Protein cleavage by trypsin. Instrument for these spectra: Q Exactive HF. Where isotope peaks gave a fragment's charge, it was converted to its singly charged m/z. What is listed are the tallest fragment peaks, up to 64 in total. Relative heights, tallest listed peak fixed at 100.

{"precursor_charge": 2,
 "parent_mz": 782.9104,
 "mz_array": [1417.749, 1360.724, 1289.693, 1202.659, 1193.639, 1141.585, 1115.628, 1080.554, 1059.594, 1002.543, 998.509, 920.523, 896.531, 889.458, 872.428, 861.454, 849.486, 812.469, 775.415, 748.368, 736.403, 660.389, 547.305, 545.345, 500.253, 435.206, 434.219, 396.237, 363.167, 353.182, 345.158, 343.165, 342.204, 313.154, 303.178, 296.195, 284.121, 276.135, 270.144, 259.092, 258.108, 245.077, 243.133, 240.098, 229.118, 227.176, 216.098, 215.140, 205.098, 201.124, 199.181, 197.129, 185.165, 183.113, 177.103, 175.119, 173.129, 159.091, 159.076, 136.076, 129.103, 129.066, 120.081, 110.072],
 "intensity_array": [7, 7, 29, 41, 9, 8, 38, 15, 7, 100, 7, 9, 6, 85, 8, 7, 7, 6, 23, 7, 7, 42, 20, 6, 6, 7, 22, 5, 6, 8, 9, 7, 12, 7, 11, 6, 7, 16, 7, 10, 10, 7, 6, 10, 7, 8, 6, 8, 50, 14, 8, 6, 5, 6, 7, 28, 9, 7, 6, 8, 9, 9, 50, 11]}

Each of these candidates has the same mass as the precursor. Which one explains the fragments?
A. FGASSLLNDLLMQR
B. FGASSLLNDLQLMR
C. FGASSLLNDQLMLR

Choice A, FGASSLLNDLLMQR.

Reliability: 0.99
Annotation: imm(F) at 120.081; int GA at 129.066; int AS at 159.076; int SL-CO at 173.129; y1 at 175.119; a2 at 177.103; int SL-H2O at 183.113; int LL-CO at 199.181; int SL at 201.124; b2 at 205.098; int GAS at 216.098; int LL at 227.176; int DL at 229.118; b3 at 276.135; y2 at 303.178; int DLL at 342.204; int LND at 343.165; b4-H2O at 345.158; b4 at 363.167; y3 at 434.219; y4 at 547.305; y5 at 660.389; y6 at 775.415; y7-NH3 at 872.428; y7 at 889.458; y8 at 1002.543; y9 at 1115.628; y10 at 1202.659; y11 at 1289.693; y12 at 1360.724; y13 at 1417.749